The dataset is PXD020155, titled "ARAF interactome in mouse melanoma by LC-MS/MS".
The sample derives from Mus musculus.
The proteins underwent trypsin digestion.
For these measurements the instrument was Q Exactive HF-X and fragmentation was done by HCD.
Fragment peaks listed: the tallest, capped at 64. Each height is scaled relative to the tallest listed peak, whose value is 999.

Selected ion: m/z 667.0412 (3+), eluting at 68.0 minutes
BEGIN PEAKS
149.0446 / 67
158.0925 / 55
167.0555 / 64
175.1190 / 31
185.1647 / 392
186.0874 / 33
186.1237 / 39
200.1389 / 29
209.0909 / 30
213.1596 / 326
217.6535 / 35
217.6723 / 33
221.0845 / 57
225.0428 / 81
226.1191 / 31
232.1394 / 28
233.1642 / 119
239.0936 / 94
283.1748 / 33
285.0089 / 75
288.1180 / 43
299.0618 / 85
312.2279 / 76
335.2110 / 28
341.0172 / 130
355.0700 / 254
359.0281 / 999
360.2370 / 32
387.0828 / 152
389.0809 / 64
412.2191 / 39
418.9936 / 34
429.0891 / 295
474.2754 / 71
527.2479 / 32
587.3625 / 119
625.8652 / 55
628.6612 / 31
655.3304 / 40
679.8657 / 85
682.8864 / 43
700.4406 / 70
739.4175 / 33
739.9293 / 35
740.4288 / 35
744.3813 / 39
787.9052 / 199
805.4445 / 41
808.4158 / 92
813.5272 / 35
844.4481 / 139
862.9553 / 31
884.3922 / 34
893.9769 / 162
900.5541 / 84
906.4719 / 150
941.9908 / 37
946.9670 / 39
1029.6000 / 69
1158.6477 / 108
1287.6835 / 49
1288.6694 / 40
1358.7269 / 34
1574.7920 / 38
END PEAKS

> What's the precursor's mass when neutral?
Subtract 1.00728 from the m/z and multiply the result by 3: 1998.102 Da.

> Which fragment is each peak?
{"185.1647": "a2", "213.1596": "b2", "787.9052": "y14^2", "893.9769": "y16^2", "844.4481": "y15^2", "587.3625": "y5", "1158.6477": "y10", "679.8657": "y12^2", "900.5541": "y8", "312.2279": "b3", "474.2754": "y4", "700.4406": "y6", "1029.6000": "y9", "158.0925": "y1-NH3", "1287.6835": "y11", "288.1180": "int. SEA", "744.3813": "y13^2", "1574.7920": "y14", "941.9908": "y17-NH3^2", "813.5272": "y7", "1358.7269": "y12", "360.2370": "y3", "175.1190": "y1", "232.1394": "y2"}

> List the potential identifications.
VIVLSEAEEESLILNKGR
Confidence: almost certain
Competing matches: -

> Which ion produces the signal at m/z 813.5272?
The peak at m/z 813.5272 comes from y7, that is, the last 7 residues (LILNKGR), charge 1+.

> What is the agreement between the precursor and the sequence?
The calculated m/z comes out at 667.0405, for an error of +1.0 ppm.